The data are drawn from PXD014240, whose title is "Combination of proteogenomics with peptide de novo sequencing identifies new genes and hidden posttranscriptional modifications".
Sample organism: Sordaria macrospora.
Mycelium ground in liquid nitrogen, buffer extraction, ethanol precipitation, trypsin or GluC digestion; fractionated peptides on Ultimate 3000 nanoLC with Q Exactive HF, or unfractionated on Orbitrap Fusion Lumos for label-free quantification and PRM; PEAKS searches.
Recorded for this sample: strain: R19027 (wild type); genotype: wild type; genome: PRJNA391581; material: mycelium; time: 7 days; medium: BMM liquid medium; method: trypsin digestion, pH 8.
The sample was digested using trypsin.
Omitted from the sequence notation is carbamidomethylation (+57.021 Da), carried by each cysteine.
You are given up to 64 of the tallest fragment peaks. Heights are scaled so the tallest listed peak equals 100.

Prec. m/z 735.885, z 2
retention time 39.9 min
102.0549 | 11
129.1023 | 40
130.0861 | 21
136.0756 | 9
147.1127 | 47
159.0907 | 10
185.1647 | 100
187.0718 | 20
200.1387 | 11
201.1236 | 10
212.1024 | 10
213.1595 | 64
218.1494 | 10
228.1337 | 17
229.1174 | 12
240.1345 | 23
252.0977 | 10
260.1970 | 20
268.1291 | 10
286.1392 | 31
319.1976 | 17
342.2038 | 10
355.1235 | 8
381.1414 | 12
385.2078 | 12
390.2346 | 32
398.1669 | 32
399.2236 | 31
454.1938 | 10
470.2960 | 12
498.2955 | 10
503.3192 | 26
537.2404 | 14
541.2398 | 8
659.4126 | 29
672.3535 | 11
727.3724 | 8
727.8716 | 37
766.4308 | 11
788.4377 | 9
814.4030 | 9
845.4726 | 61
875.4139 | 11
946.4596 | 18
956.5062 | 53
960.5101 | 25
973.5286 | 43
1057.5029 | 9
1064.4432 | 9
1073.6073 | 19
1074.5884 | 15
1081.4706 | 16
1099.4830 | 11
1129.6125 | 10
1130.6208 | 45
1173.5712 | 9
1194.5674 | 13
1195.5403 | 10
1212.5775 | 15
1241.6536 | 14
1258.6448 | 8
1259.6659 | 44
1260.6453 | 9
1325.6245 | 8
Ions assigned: 147.1127 y1 +K, 260.1970 y2 +I, 766.4308 y6, 960.5101 y8 +GH, 1073.6073 y9 +I, 1259.6659 y11 +GE, 212.1024 b2 +(+26.02)-QG, 398.1669 b4 +GE, 129.1023 y1-H2O, 130.0861 y1-NH3, 1241.6536 y11-H2O, 252.0977 b3-NH3, 381.1414 b4-NH3, 1081.4706 b10-NH3, 541.2398 b10-NH3++, 727.3724 prec-NH3++, 102.0549 imm(E), 136.0756 imm(Y)
Peptide call: (+26.02)-QGGEIGHEYTLIK [75%]
Precursor neutral mass: 1469.755 Da